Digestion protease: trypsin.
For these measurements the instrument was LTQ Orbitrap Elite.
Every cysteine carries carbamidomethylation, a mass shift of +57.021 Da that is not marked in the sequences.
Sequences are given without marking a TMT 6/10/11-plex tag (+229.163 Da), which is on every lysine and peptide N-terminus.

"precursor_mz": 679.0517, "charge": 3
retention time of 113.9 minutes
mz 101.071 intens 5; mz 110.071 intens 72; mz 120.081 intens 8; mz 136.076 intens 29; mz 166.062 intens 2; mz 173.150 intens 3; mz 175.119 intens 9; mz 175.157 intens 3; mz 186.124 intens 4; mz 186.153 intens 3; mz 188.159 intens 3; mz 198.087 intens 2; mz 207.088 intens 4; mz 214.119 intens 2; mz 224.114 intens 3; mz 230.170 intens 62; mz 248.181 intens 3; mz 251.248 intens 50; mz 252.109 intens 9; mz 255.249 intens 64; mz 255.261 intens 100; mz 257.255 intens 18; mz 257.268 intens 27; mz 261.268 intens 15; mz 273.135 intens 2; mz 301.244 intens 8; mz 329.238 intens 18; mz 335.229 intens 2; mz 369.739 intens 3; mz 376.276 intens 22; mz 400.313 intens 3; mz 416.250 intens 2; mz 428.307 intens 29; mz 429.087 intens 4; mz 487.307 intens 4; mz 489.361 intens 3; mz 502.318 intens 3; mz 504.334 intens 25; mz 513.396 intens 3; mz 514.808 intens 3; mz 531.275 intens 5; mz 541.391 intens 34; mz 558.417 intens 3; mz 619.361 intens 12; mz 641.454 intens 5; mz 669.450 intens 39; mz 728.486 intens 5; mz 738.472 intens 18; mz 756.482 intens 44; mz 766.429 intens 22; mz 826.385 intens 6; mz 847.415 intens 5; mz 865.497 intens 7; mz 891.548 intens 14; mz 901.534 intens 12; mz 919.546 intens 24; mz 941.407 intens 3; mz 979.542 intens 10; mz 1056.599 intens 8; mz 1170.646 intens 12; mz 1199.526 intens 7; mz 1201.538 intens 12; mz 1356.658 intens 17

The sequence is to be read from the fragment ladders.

The neutral mass calculated from the precursor m/z 679.0517 and charge 3+ is 2034.133 Da.

The y series goes from the C-terminus, and its starting value is water plus a proton (19.018):
y1 376.276: +357.258 = K(+229.16)
y2 504.334: +128.058 = Q
y3 619.361: +115.027 = D
y4 766.429: +147.068 = F
y5 865.497: +99.068 = V
y6 979.542: +114.045 = N
Going from the last y ion to the whole peptide (MH+): 1055.60 = a gap, not read here

Start at 1.007 (a proton) and follow the b series from the N-terminus:
b1 329.238: +328.231 = V with the terminal +229.16
b2 428.307: +99.069 = V
b3 541.391: +113.084 = L/I
b4 669.450: +128.059 = Q
b5 756.482: +87.032 = S
b6 919.546: +163.064 = Y
b7 1056.599: +137.053 = H
b8 1170.646: +114.047 = N

The peptide assignment is VVLQSYHNVFDQK, for which the calculated mass is 2034.130 Da. The mass differences alone cannot distinguish L from I.

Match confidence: near certain, 99%
Ions assigned: 101.071 (imm. Q); 110.071 (imm. H); 120.081 (imm. F); 136.076 (imm. Y); 186.124 (int NV-CO); 214.119 (int NV); 224.114 (int HN-CO); 230.170 (tag ion); 252.109 (int HN); 301.244 (a1); 329.238 (b1); 376.276 (y1); 400.313 (a2); 428.307 (b2); 487.307 (y2-NH3); 504.334 (y2); 513.396 (a3); 541.391 (b3); 619.361 (y3); 641.454 (a4); 669.450 (b4); 728.486 (a5); 738.472 (b5-H2O); 756.482 (b5); 766.429 (y4); 865.497 (y5); 891.548 (a6); 901.534 (b6-H2O); 919.546 (b6); 979.542 (y6); 1056.599 (b7); 1170.646 (b8)